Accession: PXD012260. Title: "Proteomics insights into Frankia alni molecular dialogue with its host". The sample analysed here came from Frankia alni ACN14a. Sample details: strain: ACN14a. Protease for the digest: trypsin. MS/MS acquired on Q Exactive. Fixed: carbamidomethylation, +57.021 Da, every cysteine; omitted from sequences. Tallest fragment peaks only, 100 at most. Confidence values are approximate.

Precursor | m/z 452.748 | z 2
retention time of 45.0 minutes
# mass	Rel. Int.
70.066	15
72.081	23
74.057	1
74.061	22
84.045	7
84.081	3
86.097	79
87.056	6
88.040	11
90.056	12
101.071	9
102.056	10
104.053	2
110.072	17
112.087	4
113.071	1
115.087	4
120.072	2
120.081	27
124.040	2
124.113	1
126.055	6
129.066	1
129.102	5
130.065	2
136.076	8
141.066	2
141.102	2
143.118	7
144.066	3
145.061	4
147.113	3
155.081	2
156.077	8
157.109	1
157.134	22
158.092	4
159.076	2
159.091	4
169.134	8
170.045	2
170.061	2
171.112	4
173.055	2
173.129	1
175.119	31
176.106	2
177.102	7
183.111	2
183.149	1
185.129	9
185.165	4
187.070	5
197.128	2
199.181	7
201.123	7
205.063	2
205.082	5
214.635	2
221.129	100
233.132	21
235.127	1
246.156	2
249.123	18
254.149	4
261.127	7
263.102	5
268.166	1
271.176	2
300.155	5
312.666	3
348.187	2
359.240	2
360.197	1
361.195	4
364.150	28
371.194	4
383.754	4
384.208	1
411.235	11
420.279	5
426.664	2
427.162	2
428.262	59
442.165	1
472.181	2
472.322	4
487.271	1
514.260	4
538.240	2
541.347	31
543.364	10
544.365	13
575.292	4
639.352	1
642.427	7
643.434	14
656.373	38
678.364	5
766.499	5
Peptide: TFDIPGVR
Estimated probability: 98%
Other contenders: none close
PTMs: none
Chemical formula: C41H65N11O12
Explained intensity: 59%
Bond coverage: 4 of 7
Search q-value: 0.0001
Species: Frankia alni
Precursor neutral mass: 903.481 Da
Order not shown by the fragments: T1-F2, P5-V7
Matched peaks: 175.119 y1 | 428.262 y4 | 214.635 y4^2+ | 541.347 y5 | 271.176 y5^2+ | 656.373 y6 | 249.123 b2 | 364.150 b3 | 157.109 y1-H2O | 158.092 y1-NH3 | 411.235 y4-NH3 | 639.352 y6-NH3 | 74.061 a1 | 221.129 a2 | 155.081 internal-PG | 254.149 internal-PGV | 263.102 internal-FD | 268.166 internal-IPG | 70.066 imm P | 72.081 imm V | 86.097 imm L/I | 88.040 imm D | 112.087 imm R-NH3 | 120.081 imm F
Probably co-isolated: M(ox)LVALLAR (2+), giving 246.156 y2 | 261.127 b2 | 359.240 y3 | 360.197 b3 | 472.322 y4 | 543.364 y5 | 642.427 y6